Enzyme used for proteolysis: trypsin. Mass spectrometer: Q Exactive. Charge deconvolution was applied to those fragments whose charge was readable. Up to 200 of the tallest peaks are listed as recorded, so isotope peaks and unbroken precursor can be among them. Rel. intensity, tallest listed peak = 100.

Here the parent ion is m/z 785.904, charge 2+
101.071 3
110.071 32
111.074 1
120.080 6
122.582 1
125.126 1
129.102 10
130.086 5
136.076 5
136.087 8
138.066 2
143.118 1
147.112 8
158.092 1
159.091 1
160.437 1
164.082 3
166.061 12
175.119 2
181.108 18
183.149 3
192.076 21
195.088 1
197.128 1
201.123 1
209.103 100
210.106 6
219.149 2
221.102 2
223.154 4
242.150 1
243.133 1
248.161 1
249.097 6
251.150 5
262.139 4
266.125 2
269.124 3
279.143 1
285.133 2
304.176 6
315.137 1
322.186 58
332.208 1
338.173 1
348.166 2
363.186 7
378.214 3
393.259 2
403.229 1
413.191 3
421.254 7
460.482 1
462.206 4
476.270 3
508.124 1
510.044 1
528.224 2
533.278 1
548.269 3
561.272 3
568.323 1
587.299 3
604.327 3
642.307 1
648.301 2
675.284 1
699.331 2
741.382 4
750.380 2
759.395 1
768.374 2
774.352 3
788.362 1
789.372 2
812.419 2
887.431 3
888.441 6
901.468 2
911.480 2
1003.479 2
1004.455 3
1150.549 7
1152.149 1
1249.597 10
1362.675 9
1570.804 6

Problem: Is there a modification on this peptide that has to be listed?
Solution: None to report.

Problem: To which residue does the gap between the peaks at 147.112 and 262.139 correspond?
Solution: The step is 115.027; aspartate (D) has residue mass 115.027 and matches it.

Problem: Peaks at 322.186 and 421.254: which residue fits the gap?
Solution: The two peaks differ by 99.068; this matches valine (V), residue mass 99.068.

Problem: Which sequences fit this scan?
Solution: AHLVFDFHQITDK, high, 99%

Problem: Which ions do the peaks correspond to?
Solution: 147.11 (y1), 262.14 (y2), 363.19 (y3), 476.27 (y4), 604.33 (y5), 741.38 (y6), 1003.48 (y8), 1150.55 (y9), 750.38 (y12^2+), 209.10 (b2), 322.19 (b3), 421.25 (b4), 568.32 (b5), 548.27 (b9^2+), 129.10 (y1-H2O), 130.09 (y1-NH3), 587.30 (y5-NH3), 304.18 (b3-H2O), 181.11 (a2), 393.26 (a4), 1570.80 (precursor), 223.15 (int. HL-CO), 242.15 (int. QI), 251.15 (int. HL), 266.13 (int. HQ), 285.13 (int. FH), 413.19 (int. FHQ), 101.07 (imm Q), 110.07 (imm H), 120.08 (imm F), 111.07 (imm H iso1), 210.11 (b2 iso1)

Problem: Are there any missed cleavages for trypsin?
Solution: None were missed.